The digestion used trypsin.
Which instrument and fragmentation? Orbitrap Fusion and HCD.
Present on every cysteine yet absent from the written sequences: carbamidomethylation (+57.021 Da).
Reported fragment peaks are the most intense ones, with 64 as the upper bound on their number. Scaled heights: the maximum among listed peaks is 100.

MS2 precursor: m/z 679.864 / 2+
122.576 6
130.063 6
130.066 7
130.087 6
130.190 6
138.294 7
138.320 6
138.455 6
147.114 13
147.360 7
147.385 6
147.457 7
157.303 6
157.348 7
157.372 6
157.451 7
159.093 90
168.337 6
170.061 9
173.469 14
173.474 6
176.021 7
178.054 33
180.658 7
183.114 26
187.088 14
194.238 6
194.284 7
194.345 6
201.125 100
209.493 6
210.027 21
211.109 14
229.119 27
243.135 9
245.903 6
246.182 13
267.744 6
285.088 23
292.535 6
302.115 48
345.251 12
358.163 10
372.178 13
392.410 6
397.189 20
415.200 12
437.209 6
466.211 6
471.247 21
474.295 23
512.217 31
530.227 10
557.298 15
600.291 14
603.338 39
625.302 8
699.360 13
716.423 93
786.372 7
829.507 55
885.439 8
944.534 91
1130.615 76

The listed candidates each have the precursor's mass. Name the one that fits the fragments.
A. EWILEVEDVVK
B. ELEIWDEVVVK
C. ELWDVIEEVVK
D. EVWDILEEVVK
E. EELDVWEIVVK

The answer is D, EVWDILEEVVK. The matched b and y ions number 3 for A, 6 for B, 8 for C, 13 for D and 4 for E.

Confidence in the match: confident
Peak assignments: 130.087 = y(1)-NH3+; 147.114 = y(1)+; 159.093 = imm(W); 201.125 = a(2)+; 211.109 = b(2)-H2O+; 229.119 = b(2)+; 243.135 = int(LE); 246.182 = y(2)+; 302.115 = int(WD); 345.251 = y(3)+; 358.163 = int(EEV); 372.178 = int(LEE); 397.189 = b(3)-H2O+; 415.200 = b(3)+; 471.247 = int(DILE); 474.295 = y(4)+; 512.217 = b(4)-H2O+; 530.227 = b(4)+; 557.298 = y(9)-NH3++; 603.338 = y(5)+; 625.302 = b(5)-H2O+; 716.423 = y(6)+; 829.507 = y(7)+; 885.439 = b(7)+; 944.534 = y(8)+; 1130.615 = y(9)+